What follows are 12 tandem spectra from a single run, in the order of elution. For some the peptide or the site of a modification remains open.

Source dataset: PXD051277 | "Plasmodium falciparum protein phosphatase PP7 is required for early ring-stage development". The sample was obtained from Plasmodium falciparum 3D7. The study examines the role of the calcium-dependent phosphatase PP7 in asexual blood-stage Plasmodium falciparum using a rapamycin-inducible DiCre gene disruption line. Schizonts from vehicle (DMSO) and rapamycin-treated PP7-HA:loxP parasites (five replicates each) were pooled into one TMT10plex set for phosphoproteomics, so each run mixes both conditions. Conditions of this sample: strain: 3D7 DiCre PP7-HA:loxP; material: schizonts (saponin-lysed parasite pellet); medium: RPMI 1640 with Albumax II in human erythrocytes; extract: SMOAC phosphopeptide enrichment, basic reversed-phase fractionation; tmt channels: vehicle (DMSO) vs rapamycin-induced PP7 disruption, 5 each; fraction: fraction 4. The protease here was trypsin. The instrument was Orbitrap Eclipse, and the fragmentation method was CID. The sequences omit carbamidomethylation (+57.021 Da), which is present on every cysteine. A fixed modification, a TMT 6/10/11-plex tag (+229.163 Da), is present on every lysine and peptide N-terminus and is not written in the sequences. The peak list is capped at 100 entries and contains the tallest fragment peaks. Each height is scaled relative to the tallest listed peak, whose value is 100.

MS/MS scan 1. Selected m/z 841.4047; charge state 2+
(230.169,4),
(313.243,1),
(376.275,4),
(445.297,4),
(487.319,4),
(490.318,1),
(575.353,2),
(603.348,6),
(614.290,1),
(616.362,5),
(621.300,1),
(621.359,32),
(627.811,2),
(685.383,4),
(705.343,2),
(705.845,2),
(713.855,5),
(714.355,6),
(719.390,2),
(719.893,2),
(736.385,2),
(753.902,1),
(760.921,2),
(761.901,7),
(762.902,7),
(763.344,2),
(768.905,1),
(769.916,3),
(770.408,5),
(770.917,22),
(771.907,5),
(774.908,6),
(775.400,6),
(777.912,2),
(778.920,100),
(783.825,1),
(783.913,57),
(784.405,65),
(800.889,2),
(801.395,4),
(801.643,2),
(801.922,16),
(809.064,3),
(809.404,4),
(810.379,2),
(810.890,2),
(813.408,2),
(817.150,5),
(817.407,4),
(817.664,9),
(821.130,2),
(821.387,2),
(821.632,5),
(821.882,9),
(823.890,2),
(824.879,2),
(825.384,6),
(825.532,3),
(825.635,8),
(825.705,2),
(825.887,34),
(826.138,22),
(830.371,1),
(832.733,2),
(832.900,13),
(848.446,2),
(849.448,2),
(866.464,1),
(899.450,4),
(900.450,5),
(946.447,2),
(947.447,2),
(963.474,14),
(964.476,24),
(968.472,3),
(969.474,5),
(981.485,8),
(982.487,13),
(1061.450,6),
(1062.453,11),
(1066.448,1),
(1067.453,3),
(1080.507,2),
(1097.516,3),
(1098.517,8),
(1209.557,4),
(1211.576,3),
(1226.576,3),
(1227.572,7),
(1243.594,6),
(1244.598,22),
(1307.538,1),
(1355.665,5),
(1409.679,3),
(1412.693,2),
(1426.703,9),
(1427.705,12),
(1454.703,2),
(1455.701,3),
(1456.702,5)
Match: TRES(ph)YDMNK
Reliability: 0.90
Could also be: none close
Mods: phosphorylation on S4
Bonds covered: 7 of 8
Precursor neutral mass: 1680.795 Da
Stretches of unproven order: T1-R2
Fragment matches: 230.169 (intact tag), 376.275 (y1+), 487.319 (b2+), 490.318 (y2+), 603.348 (y3-H2O+), 616.362 (b3+), 621.359 (y3+), 685.383 (b4-H3PO4+), 736.385 (y4+), 848.446 (b5-H3PO4+), 849.448 (b5-H3PO4+ isotope), 899.450 (y5+), 963.474 (b6-H3PO4+), 968.472 (y6-H3PO4+), 1061.450 (b6+), 1066.448 (y6+), 1097.516 (y7-H3PO4+)

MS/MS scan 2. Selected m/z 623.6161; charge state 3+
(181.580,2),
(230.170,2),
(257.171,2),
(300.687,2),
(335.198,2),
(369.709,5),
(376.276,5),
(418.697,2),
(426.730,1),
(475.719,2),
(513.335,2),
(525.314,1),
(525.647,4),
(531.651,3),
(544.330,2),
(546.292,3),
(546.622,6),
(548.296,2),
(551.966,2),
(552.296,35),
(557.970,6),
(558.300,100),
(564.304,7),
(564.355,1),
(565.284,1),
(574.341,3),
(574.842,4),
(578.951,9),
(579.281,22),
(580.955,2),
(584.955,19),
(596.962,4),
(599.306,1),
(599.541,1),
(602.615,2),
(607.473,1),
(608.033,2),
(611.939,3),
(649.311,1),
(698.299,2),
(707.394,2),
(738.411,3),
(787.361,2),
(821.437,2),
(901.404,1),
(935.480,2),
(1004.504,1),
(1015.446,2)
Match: SNIYNNS(ph)S(ph)SHK
Reliability: 0.70
Could also be: SNIYNNS(ph)SS(ph)HK 0.15
Same sequence; the site is what is uncertain.
Precursor neutral mass: 1867.826 Da
Fragment matches, assuming the first: 230.170 (intact tag), 257.171 (y2++), 300.687 (y3++), 335.198 (y4-H3PO4++), 376.276 (y1+), 418.697 (y5-H3PO4++), 475.719 (y6-H3PO4++), 513.335 (y2+), 544.330 (b3+), 698.299 (b10-H3PO4++), 707.394 (b4+), 821.437 (b5+), 935.480 (b6+), 1004.504 (b7-H3PO4+)

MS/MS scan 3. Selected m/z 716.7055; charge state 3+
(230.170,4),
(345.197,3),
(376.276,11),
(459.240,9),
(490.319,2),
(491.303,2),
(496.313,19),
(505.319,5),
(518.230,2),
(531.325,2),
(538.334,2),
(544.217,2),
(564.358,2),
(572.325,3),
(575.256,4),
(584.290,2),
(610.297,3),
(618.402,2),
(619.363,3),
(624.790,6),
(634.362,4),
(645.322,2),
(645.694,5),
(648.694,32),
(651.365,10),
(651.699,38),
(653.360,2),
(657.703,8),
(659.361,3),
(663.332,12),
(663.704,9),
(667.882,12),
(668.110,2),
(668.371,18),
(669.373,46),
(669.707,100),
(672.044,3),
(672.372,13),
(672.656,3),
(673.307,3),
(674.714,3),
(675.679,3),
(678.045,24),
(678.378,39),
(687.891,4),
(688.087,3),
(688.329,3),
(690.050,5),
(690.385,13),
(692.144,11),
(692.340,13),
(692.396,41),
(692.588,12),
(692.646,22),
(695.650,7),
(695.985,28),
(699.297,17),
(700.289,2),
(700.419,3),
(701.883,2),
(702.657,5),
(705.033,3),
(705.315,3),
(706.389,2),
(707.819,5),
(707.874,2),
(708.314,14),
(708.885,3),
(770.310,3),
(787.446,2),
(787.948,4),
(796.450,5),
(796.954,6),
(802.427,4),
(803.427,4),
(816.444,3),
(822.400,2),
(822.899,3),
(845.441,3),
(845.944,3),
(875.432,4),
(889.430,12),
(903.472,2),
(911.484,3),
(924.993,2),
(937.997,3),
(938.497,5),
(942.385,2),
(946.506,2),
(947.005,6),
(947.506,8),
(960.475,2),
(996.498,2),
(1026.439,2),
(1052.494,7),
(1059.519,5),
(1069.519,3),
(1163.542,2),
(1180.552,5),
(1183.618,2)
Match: NDISSETT(ph)KEEK
Reliability: 0.35
Could also be: NDISSET(ph)TKEEK 0.30; NDISS(ph)ETTKEEK 0.20; another sequence or form 0.15
Same sequence; the site is what is uncertain.
Precursor neutral mass: 2147.095 Da
Fragment matches, assuming the first: 230.170 (intact tag), 376.276 (y1+), 459.240 (b2+), 496.313 (y4++), 505.319 (y2+), 572.325 (b3+), 634.362 (y3+), 659.361 (b4+), 708.885 (b9-H3PO4++), 796.450 (y10-H3PO4++), 796.954 (y10-H3PO4++ isotope), 822.400 (b10++), 822.899 (b10++ isotope), 845.441 (y10++), 845.944 (y10++ isotope), 875.432 (b6+), 1059.519 (b8-H3PO4+)

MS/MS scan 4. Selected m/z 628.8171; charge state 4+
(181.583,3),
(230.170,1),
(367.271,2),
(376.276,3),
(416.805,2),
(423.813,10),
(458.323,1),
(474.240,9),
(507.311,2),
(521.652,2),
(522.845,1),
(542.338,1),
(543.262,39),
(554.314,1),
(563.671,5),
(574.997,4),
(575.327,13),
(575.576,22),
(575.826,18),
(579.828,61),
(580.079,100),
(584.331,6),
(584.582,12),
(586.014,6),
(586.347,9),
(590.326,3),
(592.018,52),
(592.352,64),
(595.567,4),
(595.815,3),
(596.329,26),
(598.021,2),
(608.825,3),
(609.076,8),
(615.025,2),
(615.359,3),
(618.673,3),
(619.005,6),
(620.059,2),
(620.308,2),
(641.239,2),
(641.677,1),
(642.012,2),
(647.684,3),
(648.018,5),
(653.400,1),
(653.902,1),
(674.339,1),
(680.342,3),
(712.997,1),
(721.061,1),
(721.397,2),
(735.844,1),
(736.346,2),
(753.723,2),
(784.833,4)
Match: EDS(ph)PNTRFNES(ph)IKK
Reliability: 0.90
Could also be: none close
Mods: phosphorylation on S3 and phosphorylation on S11
Bonds covered: 7 of 13
Precursor neutral mass: 2511.239 Da
Stretches of unproven order: E1-D2, P4-N5, T6-E10
Fragment matches: 230.170 (intact tag), 367.271 (y2++), 376.276 (y1+), 423.813 (y3++), 458.323 (y4-H3PO4++), 474.240 (b2+), 507.311 (y4++), 522.845 (y5-H3PO4++), 543.262 (b3-H3PO4+), 554.314 (y9+++), 641.239 (b3+), 653.400 (y7-H3PO4++), 653.902 (y7-H3PO4++ isotope), 680.342 (y12+++), 712.997 (b13+++), 784.833 (b11-H3PO4++)

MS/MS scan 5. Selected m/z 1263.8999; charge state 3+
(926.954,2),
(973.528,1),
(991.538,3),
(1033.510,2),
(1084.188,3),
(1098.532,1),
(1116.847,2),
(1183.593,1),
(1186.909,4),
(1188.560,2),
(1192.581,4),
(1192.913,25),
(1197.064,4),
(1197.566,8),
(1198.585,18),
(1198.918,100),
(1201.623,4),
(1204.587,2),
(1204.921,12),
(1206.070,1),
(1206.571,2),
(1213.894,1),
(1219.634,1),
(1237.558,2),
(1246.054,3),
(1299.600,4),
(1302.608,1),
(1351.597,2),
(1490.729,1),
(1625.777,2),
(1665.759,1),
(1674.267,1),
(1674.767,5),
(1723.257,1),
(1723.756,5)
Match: DS(ph)NSNKDS(ph)EENVNLNQYNDEERNSK
Reliability: 0.45
Could also be: DSNS(ph)NKDS(ph)EENVNLNQYNDEERNSK 0.45
Same sequence; the site is what is uncertain.
Precursor neutral mass: 3788.678 Da
Fragment matches, assuming the first: 926.954 (y13++), 973.528 (y6-H2O+), 991.538 (y6+), 1033.510 (y15++), 1197.064 (y18-H3PO4++), 1197.566 (y18-H3PO4++ isotope), 1201.623 (b7-H3PO4+), 1246.054 (y18++), 1299.600 (b7+), 1625.777 (y11+), 1674.267 (y24-H3PO4++), 1674.767 (y24-H3PO4++ isotope), 1723.257 (y24++)

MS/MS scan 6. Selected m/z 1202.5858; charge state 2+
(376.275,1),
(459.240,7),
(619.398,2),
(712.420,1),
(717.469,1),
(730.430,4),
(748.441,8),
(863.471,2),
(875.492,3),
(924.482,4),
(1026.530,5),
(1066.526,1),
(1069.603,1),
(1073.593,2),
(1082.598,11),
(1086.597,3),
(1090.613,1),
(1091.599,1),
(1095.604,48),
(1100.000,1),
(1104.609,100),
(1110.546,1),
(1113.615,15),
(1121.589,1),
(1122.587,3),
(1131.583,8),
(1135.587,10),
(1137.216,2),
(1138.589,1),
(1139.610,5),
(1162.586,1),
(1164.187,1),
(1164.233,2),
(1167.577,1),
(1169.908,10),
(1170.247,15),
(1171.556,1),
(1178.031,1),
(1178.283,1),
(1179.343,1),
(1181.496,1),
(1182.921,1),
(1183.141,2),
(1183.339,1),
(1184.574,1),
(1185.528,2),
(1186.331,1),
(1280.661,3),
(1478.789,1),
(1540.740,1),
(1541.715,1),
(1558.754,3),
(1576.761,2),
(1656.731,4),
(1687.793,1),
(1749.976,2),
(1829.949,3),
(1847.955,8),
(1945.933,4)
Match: NDS(ph)KT(ph)TIYDEGVSK
Reliability: 0.70
Could also be: NDS(ph)KTT(ph)IYDEGVSK 0.20; NDSKT(ph)T(ph)IYDEGVSK 0.05
Same sequence; the site is what is uncertain.
Precursor neutral mass: 2403.157 Da
Fragment matches, assuming the first: 376.275 (y1+), 459.240 (b2+), 619.398 (y4+), 730.430 (y5-H2O+), 748.441 (y5+), 863.471 (y6+), 924.482 (y12-H3PO4++), 1026.530 (y7+), 1066.526 (b5-H3PO4+), 1122.587 (y8-NH3+), 1139.610 (y8+), 1167.577 (b6-H3PO4+), 1280.661 (b7-H3PO4+), 1541.715 (b8+), 1558.754 (b9-H3PO4+), 1656.731 (b9+), 1687.793 (b10-H3PO4+), 1847.955 (y12-H3PO4+), 1945.933 (y12+)

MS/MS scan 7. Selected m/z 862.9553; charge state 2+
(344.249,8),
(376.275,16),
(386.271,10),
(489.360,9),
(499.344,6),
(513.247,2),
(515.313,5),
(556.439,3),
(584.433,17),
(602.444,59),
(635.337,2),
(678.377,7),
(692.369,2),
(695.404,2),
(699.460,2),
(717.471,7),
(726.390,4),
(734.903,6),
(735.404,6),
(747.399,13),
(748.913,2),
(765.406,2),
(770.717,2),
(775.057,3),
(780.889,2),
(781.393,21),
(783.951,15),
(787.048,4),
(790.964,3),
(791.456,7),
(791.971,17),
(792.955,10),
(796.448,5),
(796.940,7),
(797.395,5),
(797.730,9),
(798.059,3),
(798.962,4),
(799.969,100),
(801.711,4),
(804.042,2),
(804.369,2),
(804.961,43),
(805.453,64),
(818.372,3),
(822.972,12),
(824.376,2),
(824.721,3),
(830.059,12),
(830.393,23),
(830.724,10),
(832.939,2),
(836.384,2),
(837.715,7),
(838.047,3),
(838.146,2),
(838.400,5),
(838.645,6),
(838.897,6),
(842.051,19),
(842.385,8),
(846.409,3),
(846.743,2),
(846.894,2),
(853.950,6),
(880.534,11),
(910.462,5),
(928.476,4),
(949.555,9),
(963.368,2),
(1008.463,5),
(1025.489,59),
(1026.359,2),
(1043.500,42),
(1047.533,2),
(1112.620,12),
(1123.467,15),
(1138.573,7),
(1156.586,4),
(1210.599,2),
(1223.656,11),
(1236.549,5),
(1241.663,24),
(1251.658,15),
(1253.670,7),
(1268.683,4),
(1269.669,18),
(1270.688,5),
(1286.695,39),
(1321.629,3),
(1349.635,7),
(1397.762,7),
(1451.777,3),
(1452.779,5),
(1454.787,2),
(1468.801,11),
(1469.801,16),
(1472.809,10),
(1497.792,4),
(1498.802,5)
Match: REYS(ph)YDILK
Reliability: 0.99
Could also be: none close
Mods: phosphorylation on S4
Bonds covered: 8 of 8
Precursor neutral mass: 1723.896 Da
Stretches of unproven order: none
Fragment matches: 376.275 (y1+), 386.271 (b1+), 489.360 (y2+), 513.247 (b6-H3PO4++), 515.313 (b2+), 584.433 (y3-H2O+), 602.444 (y3+), 678.377 (b3+), 699.460 (y4-H2O+), 717.471 (y4+), 747.399 (b4-H3PO4+), 853.950 (precursor-H2O++), 880.534 (y5+), 910.462 (b5-H3PO4+), 949.555 (y6-H3PO4+), 1025.489 (b6-H3PO4+), 1047.533 (y6+), 1112.620 (y7-H3PO4+), 1123.467 (b6+), 1138.573 (b7-H3PO4+), 1210.599 (y7+), 1236.549 (b7+), 1241.663 (y8-H3PO4+), 1251.658 (b8-H3PO4+), 1321.629 (y8-H2O+), 1349.635 (b8+)

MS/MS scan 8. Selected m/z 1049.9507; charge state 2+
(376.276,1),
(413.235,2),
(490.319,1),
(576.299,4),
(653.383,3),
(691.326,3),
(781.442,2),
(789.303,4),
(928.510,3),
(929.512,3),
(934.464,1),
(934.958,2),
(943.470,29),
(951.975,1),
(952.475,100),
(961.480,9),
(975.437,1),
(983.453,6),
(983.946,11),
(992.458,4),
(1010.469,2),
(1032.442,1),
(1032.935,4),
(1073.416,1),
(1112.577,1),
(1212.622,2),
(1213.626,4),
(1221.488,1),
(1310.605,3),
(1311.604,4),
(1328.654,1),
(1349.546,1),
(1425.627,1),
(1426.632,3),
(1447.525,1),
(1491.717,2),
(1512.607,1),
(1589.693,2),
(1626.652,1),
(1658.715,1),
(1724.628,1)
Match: NS(ph)YDTNS(ph)FQYNK
Reliability: 0.55
Could also be: NS(ph)YDT(ph)NSFQYNK 0.35
Same sequence; the site is what is uncertain.
Precursor neutral mass: 2097.887 Da
Fragment matches, assuming the first: 376.276 (y1+), 413.235 (b2-H3PO4+), 490.319 (y2+), 576.299 (b3-H3PO4+), 653.383 (y3+), 691.326 (b4-H3PO4+), 781.442 (y4+), 789.303 (b4+), 928.510 (y5+), 929.512 (y5+ isotope), 1073.416 (b7-H3PO4+), 1212.622 (y8-H3PO4+), 1310.605 (y8+), 1425.627 (y9+)

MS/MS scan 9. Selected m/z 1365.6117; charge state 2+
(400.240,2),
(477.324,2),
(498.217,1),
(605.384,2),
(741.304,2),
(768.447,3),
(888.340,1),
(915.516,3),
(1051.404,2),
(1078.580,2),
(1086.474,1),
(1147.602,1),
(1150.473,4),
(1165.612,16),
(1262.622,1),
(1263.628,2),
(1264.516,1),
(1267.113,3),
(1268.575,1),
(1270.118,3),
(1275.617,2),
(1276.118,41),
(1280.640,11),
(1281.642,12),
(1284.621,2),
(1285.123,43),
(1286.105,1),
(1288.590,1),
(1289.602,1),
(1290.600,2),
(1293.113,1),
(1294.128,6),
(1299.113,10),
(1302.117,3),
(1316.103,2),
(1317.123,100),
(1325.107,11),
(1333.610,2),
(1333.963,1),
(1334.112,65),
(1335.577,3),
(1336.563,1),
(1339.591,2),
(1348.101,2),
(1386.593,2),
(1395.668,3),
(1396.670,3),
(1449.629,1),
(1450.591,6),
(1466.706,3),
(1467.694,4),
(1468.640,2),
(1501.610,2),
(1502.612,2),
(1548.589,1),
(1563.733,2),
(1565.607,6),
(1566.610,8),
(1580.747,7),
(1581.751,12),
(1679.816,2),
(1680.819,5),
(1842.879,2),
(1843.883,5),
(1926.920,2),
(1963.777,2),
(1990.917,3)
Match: S(ph)TNEM(ox)YVNADDSYFYQTK
Reliability: 0.70
Could also be: ST(ph)NEM(ox)YVNADDSYFYQTK 0.30
Same sequence; the site is what is uncertain.
Precursor neutral mass: 2729.209 Da
Fragment matches, assuming the first: 400.240 (b2-H3PO4+), 477.324 (y2+), 498.217 (b2+), 605.384 (y3+), 741.304 (b4+), 768.447 (y4+), 888.340 (b5+), 915.516 (y5+), 1051.404 (b6+), 1078.580 (y6+), 1086.474 (b7-CH4SO+), 1147.602 (y7-H2O+), 1150.473 (b7+), 1165.612 (y7+), 1262.622 (y8-H2O+), 1263.628 (y8-H2O+ isotope), 1264.516 (b8+), 1280.640 (y8+), 1281.642 (y8+ isotope), 1333.610 (precursor-CH4SO++), 1395.668 (y9+), 1396.670 (y9+ isotope), 1450.591 (b10+), 1466.706 (y10+), 1501.610 (b11-CH4SO+), 1502.612 (b11-CH4SO+ isotope), 1548.589 (b11-NH3+), 1563.733 (y11-NH3+), 1565.607 (b11+), 1566.610 (b11+ isotope), 1580.747 (y11+), 1581.751 (y11+ isotope), 1679.816 (y12+), 1842.879 (y13+)

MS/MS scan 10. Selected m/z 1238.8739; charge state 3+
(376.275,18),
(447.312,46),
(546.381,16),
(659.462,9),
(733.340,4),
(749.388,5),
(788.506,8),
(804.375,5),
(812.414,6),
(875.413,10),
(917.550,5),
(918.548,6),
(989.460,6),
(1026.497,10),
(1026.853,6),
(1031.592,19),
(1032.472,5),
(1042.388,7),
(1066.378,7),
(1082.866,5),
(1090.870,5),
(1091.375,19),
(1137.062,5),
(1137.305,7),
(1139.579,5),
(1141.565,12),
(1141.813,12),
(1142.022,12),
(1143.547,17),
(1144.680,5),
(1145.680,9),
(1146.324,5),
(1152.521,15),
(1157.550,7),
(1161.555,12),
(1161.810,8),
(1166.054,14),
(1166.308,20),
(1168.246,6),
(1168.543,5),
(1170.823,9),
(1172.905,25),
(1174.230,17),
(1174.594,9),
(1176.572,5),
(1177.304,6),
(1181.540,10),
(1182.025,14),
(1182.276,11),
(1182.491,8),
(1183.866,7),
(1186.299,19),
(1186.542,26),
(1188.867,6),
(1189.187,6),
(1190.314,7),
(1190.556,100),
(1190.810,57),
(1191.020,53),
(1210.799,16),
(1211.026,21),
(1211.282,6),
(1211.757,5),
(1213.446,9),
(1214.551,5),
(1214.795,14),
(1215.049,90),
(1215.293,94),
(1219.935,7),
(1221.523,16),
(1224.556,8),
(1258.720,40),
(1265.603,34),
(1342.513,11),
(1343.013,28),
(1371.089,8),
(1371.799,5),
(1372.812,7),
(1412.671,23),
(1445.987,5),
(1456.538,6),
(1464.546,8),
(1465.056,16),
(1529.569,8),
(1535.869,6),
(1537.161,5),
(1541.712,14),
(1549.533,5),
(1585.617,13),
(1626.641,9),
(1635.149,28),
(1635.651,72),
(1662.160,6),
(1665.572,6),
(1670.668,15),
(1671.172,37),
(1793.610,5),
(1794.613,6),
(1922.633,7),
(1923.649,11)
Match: GLDY(ph)DDTDDDDDEEEEYINLNEELVAK
Reliability: 0.65
Could also be: GLDYDDT(ph)DDDDDEEEEYINLNEELVAK 0.20
Same sequence; the site is what is uncertain.
Precursor neutral mass: 3713.600 Da
Fragment matches, assuming the first: 376.275 (y1+), 447.312 (y2+), 546.381 (y3+), 659.462 (y4+), 788.506 (y5+), 917.550 (y6+), 918.548 (y6+ isotope), 1031.592 (y7+), 1144.680 (y8+), 1258.720 (y9+), 1371.799 (y10+), 1372.812 (y10+ isotope), 1549.533 (b11+), 1793.610 (b13+), 1794.613 (b13+ isotope)

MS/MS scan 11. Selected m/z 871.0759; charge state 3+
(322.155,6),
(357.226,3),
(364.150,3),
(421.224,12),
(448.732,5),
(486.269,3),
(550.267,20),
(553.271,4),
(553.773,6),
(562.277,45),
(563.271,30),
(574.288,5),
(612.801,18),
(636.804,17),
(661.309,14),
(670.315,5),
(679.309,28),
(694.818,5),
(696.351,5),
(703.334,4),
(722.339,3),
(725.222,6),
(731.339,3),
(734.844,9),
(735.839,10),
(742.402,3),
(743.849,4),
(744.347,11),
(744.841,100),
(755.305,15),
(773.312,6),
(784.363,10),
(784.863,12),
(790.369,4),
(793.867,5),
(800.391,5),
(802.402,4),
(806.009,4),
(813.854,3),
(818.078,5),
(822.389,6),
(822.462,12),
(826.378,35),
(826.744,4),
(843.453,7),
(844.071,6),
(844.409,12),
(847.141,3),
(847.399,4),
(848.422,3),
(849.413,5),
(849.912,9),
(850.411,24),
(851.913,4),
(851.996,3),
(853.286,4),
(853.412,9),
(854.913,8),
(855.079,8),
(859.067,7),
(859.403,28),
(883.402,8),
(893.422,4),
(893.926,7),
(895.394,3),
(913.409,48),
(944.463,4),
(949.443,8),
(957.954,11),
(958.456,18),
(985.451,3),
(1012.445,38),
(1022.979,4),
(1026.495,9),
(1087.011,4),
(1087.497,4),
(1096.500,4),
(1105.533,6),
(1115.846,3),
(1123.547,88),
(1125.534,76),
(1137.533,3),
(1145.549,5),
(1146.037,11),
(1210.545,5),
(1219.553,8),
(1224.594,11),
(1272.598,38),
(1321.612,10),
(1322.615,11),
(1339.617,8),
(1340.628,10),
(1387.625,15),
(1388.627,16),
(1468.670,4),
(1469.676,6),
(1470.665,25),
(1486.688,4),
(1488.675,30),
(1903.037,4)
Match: LTT(ph)EEELFDTPLSFEEVM(ox)R
Reliability: 0.65
Could also be: LT(ph)TEEELFDTPLSFEEVM(ox)R 0.35
Same sequence; the site is what is uncertain.
Precursor neutral mass: 2610.206 Da
Fragment matches, assuming the first: 322.155 (y2+), 357.226 (y3-CH4SO+), 364.150 (int FDT), 421.224 (y3+), 486.269 (y4-CH4SO+), 550.267 (y4+), 553.271 (y9-H2O++), 553.773 (y9-H2O++ isotope), 562.277 (y9++), 574.288 (int PLSFE), 612.801 (y10++), 670.315 (y11++), 679.309 (y5+), 703.334 (int PLSFEE), 734.844 (y12-H2O++), 743.849 (y12++), 800.391 (y13++), 826.378 (y6+), 849.413 (y7-CH4SO+), 883.402 (b5+), 895.394 (y7-H2O+), 913.409 (y7+), 985.451 (y16-NH3++), 1012.445 (b6+), 1026.495 (y8+), 1105.533 (y9-H2O+), 1123.547 (y9+), 1125.534 (b7+), 1224.594 (y10+), 1272.598 (b8+), 1321.612 (y11-H2O+), 1322.615 (y11-H2O+ isotope), 1339.617 (y11+), 1340.628 (y11+ isotope), 1387.625 (b9+), 1388.627 (b9+ isotope), 1468.670 (y12-H2O+), 1469.676 (y12-NH3+), 1470.665 (b10-H2O+), 1486.688 (y12+), 1488.675 (b10+)

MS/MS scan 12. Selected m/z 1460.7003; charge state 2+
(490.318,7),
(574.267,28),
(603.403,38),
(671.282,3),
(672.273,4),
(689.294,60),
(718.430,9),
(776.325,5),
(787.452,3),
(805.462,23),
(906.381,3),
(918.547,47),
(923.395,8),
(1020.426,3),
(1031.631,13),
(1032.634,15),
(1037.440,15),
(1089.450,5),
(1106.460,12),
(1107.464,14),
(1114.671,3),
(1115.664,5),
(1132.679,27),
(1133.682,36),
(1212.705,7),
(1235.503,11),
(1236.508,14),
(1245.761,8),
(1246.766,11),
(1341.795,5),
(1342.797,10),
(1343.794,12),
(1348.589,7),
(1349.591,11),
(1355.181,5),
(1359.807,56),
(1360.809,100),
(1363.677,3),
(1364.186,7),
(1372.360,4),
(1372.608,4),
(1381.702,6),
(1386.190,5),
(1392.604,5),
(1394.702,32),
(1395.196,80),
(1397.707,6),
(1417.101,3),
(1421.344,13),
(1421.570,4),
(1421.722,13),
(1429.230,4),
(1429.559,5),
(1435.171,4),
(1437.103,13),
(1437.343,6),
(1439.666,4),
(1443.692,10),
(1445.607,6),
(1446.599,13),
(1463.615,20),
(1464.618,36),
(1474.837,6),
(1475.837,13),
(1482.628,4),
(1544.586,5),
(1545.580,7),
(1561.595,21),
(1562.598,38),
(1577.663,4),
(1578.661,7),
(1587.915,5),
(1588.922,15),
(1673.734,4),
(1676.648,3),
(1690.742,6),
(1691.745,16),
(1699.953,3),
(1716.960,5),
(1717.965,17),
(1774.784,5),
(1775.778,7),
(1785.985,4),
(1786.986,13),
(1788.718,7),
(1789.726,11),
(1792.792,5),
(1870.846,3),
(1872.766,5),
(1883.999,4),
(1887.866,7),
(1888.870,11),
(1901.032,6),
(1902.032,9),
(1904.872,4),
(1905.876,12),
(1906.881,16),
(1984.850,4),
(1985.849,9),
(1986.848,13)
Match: DNDDSFNS(ph)ELDNITILSDLNK
Reliability: 0.99
Could also be: none close
Mods: phosphorylation on S8
Bonds covered: 17 of 20
Precursor neutral mass: 2919.386 Da
Stretches of unproven order: D1-D3, N20-K21
Fragment matches: 490.318 (y2+), 574.267 (b3+), 603.403 (y3+), 671.282 (b4-H2O+), 672.273 (b4-NH3+), 689.294 (b4+), 718.430 (y4+), 776.325 (b5+), 787.452 (y5-H2O+), 805.462 (y5+), 918.547 (y6+), 923.395 (b6+), 1031.631 (y7+), 1032.634 (y7+ isotope), 1037.440 (b7+), 1106.460 (b8-H3PO4+), 1107.464 (b8-H3PO4+ isotope), 1114.671 (y8-H2O+), 1132.679 (y8+), 1133.682 (y8+ isotope), 1235.503 (b9-H3PO4+), 1236.508 (b9-H3PO4+ isotope), 1245.761 (y9+), 1246.766 (y9+ isotope), 1341.795 (y10-H2O+), 1348.589 (b10-H3PO4+), 1349.591 (b10-H3PO4+ isotope), 1359.807 (y10+), 1463.615 (b11-H3PO4+), 1474.837 (y11+), 1561.595 (b11+), 1562.598 (b11+ isotope), 1577.663 (b12-H3PO4+), 1578.661 (b12-H3PO4+ isotope), 1587.915 (y12+), 1690.742 (b13-H3PO4+), 1716.960 (y13+), 1785.985 (y14-H3PO4+), 1788.718 (b13+), 1789.726 (b13+ isotope), 1904.872 (b15-H3PO4+), 1984.850 (b15-H2O+), 1985.849 (b15-H2O+ isotope), 1986.848 (b15-H2O+ 2nd isotope)